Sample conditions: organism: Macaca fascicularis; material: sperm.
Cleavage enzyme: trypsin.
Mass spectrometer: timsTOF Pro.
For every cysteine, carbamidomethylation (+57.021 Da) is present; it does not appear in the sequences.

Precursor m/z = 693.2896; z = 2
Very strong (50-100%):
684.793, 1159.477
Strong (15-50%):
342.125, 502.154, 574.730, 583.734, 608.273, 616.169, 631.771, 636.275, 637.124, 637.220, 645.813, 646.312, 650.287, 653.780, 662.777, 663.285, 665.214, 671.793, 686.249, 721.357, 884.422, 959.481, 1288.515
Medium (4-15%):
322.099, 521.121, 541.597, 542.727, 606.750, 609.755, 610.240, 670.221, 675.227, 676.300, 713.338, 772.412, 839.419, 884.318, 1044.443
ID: PEDCYISMNTR - 99%
Monoisotopic mass: 1384.5751 Da; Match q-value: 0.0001; Cleavage: one end was not made by the enzyme
Assignments: 342.13 -> b3+, 502.15 -> b4+, 608.27 -> y5+, 637.22 -> a5+, 665.21 -> b5+, 721.36 -> y6+, 884.42 -> y7+, 1044.44 -> y8+, 1159.48 -> y9+, 1288.52 -> y10+